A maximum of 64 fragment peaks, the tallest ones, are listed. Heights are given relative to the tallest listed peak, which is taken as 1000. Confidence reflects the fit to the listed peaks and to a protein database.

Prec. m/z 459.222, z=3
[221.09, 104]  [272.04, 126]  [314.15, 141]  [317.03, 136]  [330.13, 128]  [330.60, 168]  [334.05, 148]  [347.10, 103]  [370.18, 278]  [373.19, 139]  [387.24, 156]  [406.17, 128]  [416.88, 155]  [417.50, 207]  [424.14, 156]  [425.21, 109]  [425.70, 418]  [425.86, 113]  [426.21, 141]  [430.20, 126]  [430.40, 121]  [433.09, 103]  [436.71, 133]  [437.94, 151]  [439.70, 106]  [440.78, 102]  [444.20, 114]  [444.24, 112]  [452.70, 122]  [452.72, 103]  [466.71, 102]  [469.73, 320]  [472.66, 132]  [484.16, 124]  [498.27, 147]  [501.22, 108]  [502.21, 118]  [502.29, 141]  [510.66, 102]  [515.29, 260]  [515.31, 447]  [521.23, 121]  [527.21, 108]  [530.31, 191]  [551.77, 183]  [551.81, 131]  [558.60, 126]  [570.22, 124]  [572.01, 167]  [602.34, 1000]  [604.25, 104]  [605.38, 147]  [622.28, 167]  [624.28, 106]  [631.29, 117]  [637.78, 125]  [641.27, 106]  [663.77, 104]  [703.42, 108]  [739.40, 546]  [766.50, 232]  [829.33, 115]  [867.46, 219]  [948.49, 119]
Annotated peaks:
387.24,y3
515.31,y4
602.34,y5
739.40,y6
867.46,y7
469.73,y8^2
551.77,y9^2
631.29,y10^2
498.27,y4-17
370.18,y6^2 or y3-17
425.70,y7-18^2 or y7-17^2
Top hit: NC[Carbamidomethyl]YAQHSQVLR (0.99)
Modified residues: carbamidomethylation on C2; Elemental formula: C57H90N20O18S; Share of listed intensity explained: 35%; Cleavages seen: 8 of 10; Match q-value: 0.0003; Source protein: Small ribosomal subunit protein eS1 (A0A7L5NWN2); Observed mass: 1374.644 Da; Residues whose order the peaks leave open: V9-R11

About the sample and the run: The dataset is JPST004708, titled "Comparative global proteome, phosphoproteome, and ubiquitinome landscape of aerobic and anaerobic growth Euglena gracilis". The biological source of the sample is Euglena gracilis. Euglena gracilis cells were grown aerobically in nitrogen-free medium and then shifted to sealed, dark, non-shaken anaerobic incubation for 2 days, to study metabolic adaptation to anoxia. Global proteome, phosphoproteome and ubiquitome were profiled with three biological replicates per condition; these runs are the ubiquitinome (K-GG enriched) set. Experimental condition: strain: NIES-48; material: cells; treatment: anaerobic (sealed, dark, no shaking, 2 days); medium: nitrogen-free modified Cramer-Myers medium pH 3.5; extract: K-epsilon-GG ubiquitin remnant peptide enrichment; method: timsTOF HT, 60 min gradient, DDA. The protein sample was treated with trypsin for digestion. Fragment masses are of low resolution, good to about 0.5 m/z.